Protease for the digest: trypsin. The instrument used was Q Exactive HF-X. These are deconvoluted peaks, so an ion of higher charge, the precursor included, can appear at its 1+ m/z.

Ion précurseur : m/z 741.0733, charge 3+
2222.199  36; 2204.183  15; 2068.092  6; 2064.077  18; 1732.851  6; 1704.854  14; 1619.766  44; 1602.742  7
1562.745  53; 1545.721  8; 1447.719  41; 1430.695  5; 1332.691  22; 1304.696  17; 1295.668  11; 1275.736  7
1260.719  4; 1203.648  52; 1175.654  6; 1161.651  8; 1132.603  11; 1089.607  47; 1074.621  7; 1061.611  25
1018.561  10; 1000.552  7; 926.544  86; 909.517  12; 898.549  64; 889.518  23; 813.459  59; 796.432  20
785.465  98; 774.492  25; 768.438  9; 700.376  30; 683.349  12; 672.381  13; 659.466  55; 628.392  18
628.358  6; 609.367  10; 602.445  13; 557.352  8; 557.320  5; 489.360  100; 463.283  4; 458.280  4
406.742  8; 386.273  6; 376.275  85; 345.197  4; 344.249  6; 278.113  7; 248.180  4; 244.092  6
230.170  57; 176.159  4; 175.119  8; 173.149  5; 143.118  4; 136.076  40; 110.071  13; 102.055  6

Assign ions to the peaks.
376.28	y1
489.36	y2
602.45	y3
659.47	y4
774.49	y5
889.52	y6
1018.56	y7
1132.60	y8
1295.67	y9
386.27	b1
700.38	b4
813.46	b5
926.54	b6
1089.61	b7
1203.65	b8
1332.69	b9
1447.72	b10
1562.75	b11
1619.77	b12
1732.85	b13
1000.55	y7-H2O
683.35	b4-NH3
796.43	b5-NH3
909.52	b6-NH3
1430.70	b10-NH3
1545.72	b11-NH3
1602.74	b12-NH3
672.38	a4
785.47	a5
898.55	a6
1061.61	a7
1175.65	a8
1304.70	a9
1704.85	a13
244.09	int NE
278.11	int YN
102.06	immonium E
136.08	immonium Y
230.17	whole tag

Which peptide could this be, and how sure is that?
[+229.1629]-RGPC[+57.0215]IIYNEDN[+0.9840]GIIK[+229.1629]
Match confidence: 0.99

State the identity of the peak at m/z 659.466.
mz=659.466; ion=y4; description=the last 4 residues (GIIK), charge 1+